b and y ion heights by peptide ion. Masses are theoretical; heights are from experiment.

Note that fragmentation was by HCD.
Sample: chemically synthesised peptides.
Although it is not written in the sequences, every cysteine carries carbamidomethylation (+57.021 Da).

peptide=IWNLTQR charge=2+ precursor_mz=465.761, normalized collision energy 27
[175.119,4] = y1
[300.171,19] = b2
[303.178,2] = y2
[404.225,13] = y3
[409.219,5] = y6^2+
[414.214,7] = b3
[517.309,16] = y4
[527.298,1] = b4
[631.352,100] = y5
[817.432,32] = y6

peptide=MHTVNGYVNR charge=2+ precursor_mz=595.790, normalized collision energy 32
[175.119,7] = y1
[269.107,100] = b2
[289.162,2] = y2
[370.154,17] = b3
[388.230,2] = y3
[469.223,1] = b4
[530.270,22] = y9^2+
[551.294,2] = y4
[608.315,11] = y5
[722.358,28] = y6
[803.350,1] = b7
[821.426,36] = y7
[922.474,90] = y8
[1059.533,5] = y9

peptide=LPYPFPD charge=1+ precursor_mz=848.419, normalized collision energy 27
[211.144,12] = b2
[231.098,100] = y2
[374.207,15] = b3
[378.166,9] = y3
[471.260,10] = b4
[475.219,63] = y4
[618.329,32] = b5
[638.282,26] = y5
[715.381,2] = b6
[735.335,16] = y6

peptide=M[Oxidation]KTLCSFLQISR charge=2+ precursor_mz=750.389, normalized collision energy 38
[175.119,49] = y1
[262.151,11] = y2
[276.138,44] = b2
[375.235,14] = y3
[377.185,12] = b3
[503.294,11] = y4
[616.378,8] = y5
[676.871,9] = y11^2+
[763.446,18] = y6
[850.478,52] = y7
[1010.509,88] = y8
[1123.593,76] = y9
[1224.641,100] = y10

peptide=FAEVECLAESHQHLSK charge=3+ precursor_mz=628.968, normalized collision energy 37
[147.113,21] = y1
[219.113,100] = b2
[234.145,49] = y2
[347.229,24] = y3
[348.155,39] = b3
[418.722,5] = y7^2+
[447.224,3] = b4
[483.244,2] = y8^2+
[484.288,36] = y4
[518.762,13] = y9^2+
[575.304,12] = y10^2+
[612.346,18] = y5
[655.320,24] = y11^2+
[719.841,13] = y12^2+
[749.405,21] = y6
[769.375,9] = y13^2+
[833.896,10] = y14^2+
[836.437,38] = y7
[869.415,5] = y15^2+
[965.480,36] = y8
[1036.517,62] = y9
[1149.601,25] = y10
[1309.632,18] = y11
[1438.674,8] = y12

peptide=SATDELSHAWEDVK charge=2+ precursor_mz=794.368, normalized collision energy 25
[147.113,40] = y1
[246.181,100] = y2
[676.330,20] = y5
[715.333,80] = y12^2+
[747.367,40] = y6
[884.426,40] = y7
[912.406,20] = b9
[971.458,80] = y8
[1084.542,40] = y9
[1342.555,100] = b12
[1441.623,40] = b13

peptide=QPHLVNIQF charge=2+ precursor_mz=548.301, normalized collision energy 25
[166.086,100] = y1
[294.145,18] = y2
[345.190,9] = b6^2+
[363.178,3] = b3
[401.732,30] = b7^2+
[465.761,20] = b8^2+
[575.330,8] = b5
[689.373,40] = b6
[802.457,52] = b7
[930.516,35] = b8